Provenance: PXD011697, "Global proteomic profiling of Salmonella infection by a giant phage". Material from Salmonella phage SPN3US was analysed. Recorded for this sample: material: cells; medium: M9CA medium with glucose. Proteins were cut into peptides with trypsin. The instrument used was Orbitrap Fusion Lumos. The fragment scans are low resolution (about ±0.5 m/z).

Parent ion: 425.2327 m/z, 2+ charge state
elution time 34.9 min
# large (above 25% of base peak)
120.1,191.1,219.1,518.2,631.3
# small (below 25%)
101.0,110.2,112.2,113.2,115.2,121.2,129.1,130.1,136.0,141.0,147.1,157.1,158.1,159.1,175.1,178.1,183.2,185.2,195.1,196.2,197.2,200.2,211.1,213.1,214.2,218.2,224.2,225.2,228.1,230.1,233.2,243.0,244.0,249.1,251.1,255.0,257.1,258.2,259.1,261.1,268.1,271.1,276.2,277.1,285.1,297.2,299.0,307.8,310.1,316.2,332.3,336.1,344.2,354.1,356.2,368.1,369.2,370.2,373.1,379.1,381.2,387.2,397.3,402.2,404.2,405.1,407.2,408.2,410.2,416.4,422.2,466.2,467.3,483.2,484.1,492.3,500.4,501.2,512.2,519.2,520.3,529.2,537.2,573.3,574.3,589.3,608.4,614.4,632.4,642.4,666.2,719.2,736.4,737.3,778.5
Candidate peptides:
1. AFLNQTR [confident]
PTMs: none; Molecular formula: C37H60N12O11; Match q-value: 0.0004; Order taken from the database: none
Peak labels: 120.1 is imm. F | 157.1 is y1-H2O | 175.1 is y1 | 191.1 is a2 | 219.1 is b2 | 259.1 is y2-NH3 | 276.2 is y2 | 387.2 is y3-NH3 | 404.2 is y3 | 405.1 is y3 M+1 | 501.2 is y4-NH3 | 518.2 is y4 | 519.2 is y4 M+1 | 631.3 is y5 | 632.4 is y5 M+1 | 778.5 is y6